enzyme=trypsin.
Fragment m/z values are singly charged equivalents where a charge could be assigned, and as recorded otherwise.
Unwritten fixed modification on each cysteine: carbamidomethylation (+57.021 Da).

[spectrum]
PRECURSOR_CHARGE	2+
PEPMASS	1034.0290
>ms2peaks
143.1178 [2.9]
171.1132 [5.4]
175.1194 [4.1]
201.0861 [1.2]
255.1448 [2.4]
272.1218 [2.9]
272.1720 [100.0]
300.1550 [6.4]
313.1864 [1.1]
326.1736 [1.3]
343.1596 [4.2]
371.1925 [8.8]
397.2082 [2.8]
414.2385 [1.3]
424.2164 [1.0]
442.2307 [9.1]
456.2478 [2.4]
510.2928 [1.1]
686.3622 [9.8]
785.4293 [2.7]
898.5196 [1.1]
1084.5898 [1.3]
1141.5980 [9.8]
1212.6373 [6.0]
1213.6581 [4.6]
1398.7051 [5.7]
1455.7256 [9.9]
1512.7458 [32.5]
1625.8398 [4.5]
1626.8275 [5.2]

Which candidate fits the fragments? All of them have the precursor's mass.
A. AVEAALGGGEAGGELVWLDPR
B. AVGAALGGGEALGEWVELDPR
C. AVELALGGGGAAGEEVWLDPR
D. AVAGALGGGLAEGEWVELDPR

A
The matched b and y ions number 16 for A, 3 for B, 6 for C and 3 for D.

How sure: 99%
Labelled peaks: y2 at 272.1720, y15 at 1512.7458, y14 at 1455.7256, y10 at 1141.5980, y5 at 686.3622, b5 at 442.2307, b4 at 371.1925, b3 at 300.1550, y11 at 1212.6373, y13 at 1398.7051, b2 at 171.1132, y16 at 1625.8398, y1 at 175.1194, a2 at 143.1178, y6 at 785.4293, y2-NH3 at 255.1448, a5 at 414.2385, int. LDP at 326.1736, y9 at 1084.5898, int. EA at 201.0861, y7 at 898.5196, int. AALG at 313.1864, b5-H2O at 424.2164